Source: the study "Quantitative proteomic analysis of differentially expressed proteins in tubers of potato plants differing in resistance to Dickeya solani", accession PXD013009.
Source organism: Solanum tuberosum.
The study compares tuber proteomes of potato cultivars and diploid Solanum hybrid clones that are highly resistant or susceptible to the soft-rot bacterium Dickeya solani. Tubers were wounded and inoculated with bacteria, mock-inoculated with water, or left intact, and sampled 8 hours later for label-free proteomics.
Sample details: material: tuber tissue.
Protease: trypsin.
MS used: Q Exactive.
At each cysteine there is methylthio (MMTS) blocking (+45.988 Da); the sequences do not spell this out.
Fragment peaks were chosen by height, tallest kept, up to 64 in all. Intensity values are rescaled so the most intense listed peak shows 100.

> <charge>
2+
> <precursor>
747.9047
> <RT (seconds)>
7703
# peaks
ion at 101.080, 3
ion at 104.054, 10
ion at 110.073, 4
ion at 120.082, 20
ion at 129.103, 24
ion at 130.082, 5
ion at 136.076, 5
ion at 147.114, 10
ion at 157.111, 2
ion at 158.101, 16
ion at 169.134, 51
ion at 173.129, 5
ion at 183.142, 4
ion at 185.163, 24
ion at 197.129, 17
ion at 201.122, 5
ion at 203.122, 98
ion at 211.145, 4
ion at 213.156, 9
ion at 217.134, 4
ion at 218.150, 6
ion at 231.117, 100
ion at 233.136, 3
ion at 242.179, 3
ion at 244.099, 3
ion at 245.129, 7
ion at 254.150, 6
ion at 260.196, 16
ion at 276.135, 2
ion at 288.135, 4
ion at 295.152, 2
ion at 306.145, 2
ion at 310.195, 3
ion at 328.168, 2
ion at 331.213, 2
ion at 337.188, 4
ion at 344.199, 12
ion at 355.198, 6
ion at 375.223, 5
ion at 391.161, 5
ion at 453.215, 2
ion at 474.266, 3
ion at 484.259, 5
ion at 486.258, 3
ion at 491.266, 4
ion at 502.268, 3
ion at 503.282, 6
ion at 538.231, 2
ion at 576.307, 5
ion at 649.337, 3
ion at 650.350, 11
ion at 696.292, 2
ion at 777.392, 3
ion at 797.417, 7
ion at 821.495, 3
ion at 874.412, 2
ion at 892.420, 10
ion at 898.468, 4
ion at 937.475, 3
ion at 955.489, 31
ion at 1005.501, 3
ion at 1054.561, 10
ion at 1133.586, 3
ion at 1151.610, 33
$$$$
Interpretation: MVIPVGTFFQDLK
Assignment confidence: 0.99
Runners-up: none
Formula: C71H111N15O18S; Calculated mass: 1493.7952 Da; Precursor error: -0.3 ppm; Explained intensity: 77%; Measured neutral mass: 1493.795 Da
Annotated peaks: 231.117 b2; 203.122 a2; 169.134 internal PV-CO; 1151.610 y10; 955.489 y8; 129.103 y1-H2O; 120.082 imm F; 197.129 internal PV; 260.196 y2; 344.199 b3; 650.350 y5; 147.114 y1; 104.054 imm M; 1054.561 y9; 797.417 y6; 503.282 y4; 254.150 internal PVG; 355.198 internal PVGT; 375.223 y3; 391.161 internal FQD; 576.307 y10^2; 211.145 internal IP; 898.468 y7; 288.135 internal GTF-H2O; 502.268 internal PVGTF; 937.475 y8-H2O; 649.337 internal PVGTFF; 1133.586 y10-H2O; 486.258 y4-NH3; 538.231 internal FFQD; 276.135 internal FQ; 453.215 internal GTFF; 306.145 internal GTF